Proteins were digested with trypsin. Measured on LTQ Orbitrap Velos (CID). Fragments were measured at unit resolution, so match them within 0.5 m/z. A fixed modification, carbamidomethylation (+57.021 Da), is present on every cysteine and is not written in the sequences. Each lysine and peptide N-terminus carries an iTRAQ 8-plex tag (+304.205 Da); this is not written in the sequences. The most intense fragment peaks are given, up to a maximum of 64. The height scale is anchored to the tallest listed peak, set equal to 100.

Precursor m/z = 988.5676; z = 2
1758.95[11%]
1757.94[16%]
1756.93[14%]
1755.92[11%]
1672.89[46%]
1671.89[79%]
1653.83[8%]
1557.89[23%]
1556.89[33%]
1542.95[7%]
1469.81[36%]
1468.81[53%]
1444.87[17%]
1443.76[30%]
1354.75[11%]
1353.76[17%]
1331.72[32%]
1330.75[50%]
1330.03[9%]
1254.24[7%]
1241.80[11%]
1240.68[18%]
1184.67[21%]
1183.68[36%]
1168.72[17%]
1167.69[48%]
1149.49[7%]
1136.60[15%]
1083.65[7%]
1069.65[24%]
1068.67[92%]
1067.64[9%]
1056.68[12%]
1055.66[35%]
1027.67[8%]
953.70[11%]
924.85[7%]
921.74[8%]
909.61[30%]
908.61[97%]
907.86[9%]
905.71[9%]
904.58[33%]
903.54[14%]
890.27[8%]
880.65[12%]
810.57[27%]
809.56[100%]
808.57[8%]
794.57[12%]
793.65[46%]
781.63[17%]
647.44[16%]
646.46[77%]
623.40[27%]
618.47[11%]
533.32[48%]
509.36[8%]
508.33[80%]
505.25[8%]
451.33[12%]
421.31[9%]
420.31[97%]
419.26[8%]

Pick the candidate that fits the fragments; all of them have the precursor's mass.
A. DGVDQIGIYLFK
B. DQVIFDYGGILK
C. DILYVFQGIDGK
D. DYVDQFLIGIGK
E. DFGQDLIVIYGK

It is C, DILYVFQGIDGK.

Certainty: 99%
Fragment annotation: 420.31 is b1, 421.31 is b1 isotope, 451.33 is y1, 505.25 is a2, 508.33 is y2, 509.36 is y2 isotope, 533.32 is b2, 618.47 is a3, 623.40 is y3, 646.46 is b3, 647.44 is b3 isotope, 793.65 is y5, 794.57 is y5 isotope, 809.56 is b4, 810.57 is b4 isotope, 880.65 is a5, 903.54 is y6-H2O, 908.61 is b5, 909.61 is b5 isotope, 921.74 is y6, 1027.67 is a6, 1055.66 is b6, 1056.68 is b6 isotope, 1068.67 is y7, 1069.65 is y7 isotope, 1167.69 is y8, 1168.72 is y8 isotope, 1183.68 is b7, 1184.67 is b7 isotope, 1240.68 is b8, 1241.80 is b8 isotope, 1330.75 is y9, 1331.72 is y9 isotope, 1353.76 is b9, 1354.75 is b9 isotope, 1443.76 is y10, 1444.87 is y10 isotope, 1468.81 is b10, 1469.81 is b10 isotope, 1556.89 is y11, 1557.89 is y11 isotope